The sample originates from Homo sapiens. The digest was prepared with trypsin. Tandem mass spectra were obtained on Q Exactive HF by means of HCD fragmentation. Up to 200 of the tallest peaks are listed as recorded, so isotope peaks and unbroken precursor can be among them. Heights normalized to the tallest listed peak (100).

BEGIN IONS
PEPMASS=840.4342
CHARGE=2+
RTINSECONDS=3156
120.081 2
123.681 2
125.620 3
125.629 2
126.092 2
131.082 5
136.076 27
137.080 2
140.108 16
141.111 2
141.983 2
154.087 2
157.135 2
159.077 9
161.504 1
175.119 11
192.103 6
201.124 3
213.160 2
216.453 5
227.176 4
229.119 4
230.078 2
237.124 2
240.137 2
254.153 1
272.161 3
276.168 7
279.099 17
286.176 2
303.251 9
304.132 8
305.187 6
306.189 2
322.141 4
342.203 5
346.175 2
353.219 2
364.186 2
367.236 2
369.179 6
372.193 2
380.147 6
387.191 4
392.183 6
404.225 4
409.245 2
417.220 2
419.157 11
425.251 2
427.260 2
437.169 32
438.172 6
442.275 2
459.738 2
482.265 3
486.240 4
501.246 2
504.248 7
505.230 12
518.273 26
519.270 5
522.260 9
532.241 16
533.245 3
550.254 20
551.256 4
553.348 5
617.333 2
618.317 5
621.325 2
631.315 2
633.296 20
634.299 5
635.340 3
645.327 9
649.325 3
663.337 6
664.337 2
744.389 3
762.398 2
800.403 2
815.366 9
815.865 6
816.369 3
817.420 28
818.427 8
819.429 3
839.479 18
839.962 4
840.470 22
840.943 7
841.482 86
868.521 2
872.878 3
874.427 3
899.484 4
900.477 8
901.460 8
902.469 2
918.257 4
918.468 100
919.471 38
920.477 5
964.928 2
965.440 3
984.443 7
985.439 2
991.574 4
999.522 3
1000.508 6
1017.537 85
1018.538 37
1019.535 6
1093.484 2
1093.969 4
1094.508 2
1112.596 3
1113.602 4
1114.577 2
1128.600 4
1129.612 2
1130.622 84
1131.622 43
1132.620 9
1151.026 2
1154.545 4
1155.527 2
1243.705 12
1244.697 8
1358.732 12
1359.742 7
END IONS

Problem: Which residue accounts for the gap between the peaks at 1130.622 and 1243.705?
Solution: The step is 113.083; leucine or isoleucine (L/I) has residue mass 113.084 and matches it.

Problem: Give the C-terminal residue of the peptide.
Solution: Residue: arginine (R).

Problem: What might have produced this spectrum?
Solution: GTYDILVTK[+56.0262]DNQTR
P(correct): 90%

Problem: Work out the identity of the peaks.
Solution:
918.468  y7
1017.537  y8
1130.622  y9
1131.622  y9 iso1
919.471  y7 iso1
1018.538  y8 iso1
437.169  b4
817.420  y6
136.076  immonium Y
518.273  y4
550.254  b5
633.296  y5
279.099  internal YD
532.241  b5-H2O
1243.705  y10
1358.732  y11
175.119  y1
419.157  b4-H2O
159.077  b2
522.260  a5
645.327  b6-H2O
1132.620  y9 iso2
818.427  y6 iso1
304.132  b3-H2O
1359.742  y11 iso1
276.168  y2
663.337  b6
1019.535  y8 iso2
438.172  b4 iso1
1000.508  y8-NH3
380.147  internal TYD
392.183  internal YDI
634.299  y5 iso1
342.203  internal DIL
131.082  a2
920.477  y7 iso2
229.119  internal DI
551.256  b5 iso1
1113.602  y9-NH3
404.225  y3
227.176  internal IL
322.141  b3
635.340  a6
533.245  b5-H2O iso1
201.124  internal VT
999.522  y8-H2O
744.389  b7-H2O
819.429  y6 iso2
213.160  internal LV
501.246  y4-NH3
664.337  b6 iso1
137.080  immonium Y iso1
459.738  y7^2+
230.078  internal DN
286.176  internal TK[+56.0262]

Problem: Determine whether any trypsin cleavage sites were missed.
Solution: Zero missed sites.

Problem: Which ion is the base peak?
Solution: m/z 918.468, ion y7, the last 7 residues (TKDNQTR), charge 1+.

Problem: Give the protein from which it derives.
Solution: cAMP-dependent protein kinase type II-alpha regulatory subunit (PRKAR2A, P13861), residues 182 to 195.

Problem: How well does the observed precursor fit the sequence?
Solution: Calculation gives m/z 840.4336, hence an error of +0.7 ppm.